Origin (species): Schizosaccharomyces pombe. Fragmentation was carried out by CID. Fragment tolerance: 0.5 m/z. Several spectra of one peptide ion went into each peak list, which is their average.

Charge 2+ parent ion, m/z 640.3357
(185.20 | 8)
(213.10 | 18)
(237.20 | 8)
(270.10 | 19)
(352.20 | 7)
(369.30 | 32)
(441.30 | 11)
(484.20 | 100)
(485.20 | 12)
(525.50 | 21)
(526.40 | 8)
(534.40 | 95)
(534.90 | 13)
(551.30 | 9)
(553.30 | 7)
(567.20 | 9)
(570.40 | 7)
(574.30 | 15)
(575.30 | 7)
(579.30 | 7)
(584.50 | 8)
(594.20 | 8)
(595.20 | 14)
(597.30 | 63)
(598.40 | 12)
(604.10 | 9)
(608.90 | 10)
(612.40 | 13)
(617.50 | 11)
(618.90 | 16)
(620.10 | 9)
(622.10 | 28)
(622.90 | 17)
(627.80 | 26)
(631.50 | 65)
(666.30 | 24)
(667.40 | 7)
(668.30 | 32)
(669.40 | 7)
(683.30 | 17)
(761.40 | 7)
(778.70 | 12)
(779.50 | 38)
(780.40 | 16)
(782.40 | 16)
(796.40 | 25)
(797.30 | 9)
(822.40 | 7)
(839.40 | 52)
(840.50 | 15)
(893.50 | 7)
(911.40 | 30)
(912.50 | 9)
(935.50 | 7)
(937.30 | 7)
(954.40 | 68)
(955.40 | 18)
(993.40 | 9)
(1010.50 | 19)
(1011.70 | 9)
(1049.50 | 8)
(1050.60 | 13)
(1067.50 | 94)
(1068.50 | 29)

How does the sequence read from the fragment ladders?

Precursor record: m/z 640.3357 | charge 2+ | neutral mass 1278.657 Da.

Take water plus a proton (19.018) as the start and read the y series from the C-terminus:
y2 270.10: +251.08 = a gap that fits H + N (order open)
y3 369.30: +99.20 = V
y4 484.20: +114.90 = D
y5 597.30: +113.10 = L/I
y6 668.30: +71.00 = A
y7 782.40: +114.10 = N
y8 839.40: +57.00 = G
y9 954.40: +115.00 = D
y10 1067.50: +113.10 = L/I
Gap between the last y ion and the whole peptide (MH+): 212.16 = a gap that fits D + P, or L/I + V (order open)

b-ion ladder, read starting at the N-terminus, from a single proton (1.007):
b2 213.10: +212.09 = a gap that fits D + P, or L/I + V (order open)
b4 441.30: +228.20 = a gap that fits D + L/I, or E + V, or M + P, or N + N (order open)
b6 612.40: +171.10 = a gap that fits G + N (order open)
b7 683.30: +70.90 = A
b8 796.40: +113.10 = L/I
b9 911.40: +115.00 = D
b10 1010.50: +99.10 = V
Subtracting water and the last b ion from MH+: 251.15 = a gap that fits H + N (order open)

From these steps alone: <212.09>LDGNALDV<251.08>. L is written for L/I.

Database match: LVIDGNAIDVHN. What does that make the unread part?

212.09 = LV (calculated 212.152)
251.08 = HN (calculated 251.102)
Calculated mass 1278.657 Da; observed 1278.657 Da.

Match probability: 99%
Annotated peaks: y4 = 484.20, y10++ = 534.40, y10 = 1067.50, y9 = 954.40, parent-H2O++ = 631.50, y5 = 597.30, y8 = 839.40, y6 = 668.30, y3 = 369.30, b9 = 911.40, y10 M+1 = 1068.50, b8 = 796.40, b7-NH3 = 666.30, b10 = 1010.50, y2 = 270.10, y9 M+1 = 955.40, b2 = 213.10, b7 = 683.30, y7 = 782.40, y8 M+1 = 840.50, b11++ = 574.30, b6-NH3 = 595.20, b6 = 612.40, y4 M+1 = 485.20, y5 M+1 = 598.40, b4 = 441.30, b8 M+1 = 797.30, b9 M+1 = 912.50, y10-H2O = 1049.50, b6-H2O = 594.20, a2 = 185.20, y6 M+1 = 669.40, y3-NH3 = 352.20, b7-NH3 M+1 = 667.40, y8-NH3 = 822.40, y9-NH3 = 937.30, b9-H2O = 893.50, y5-H2O = 579.30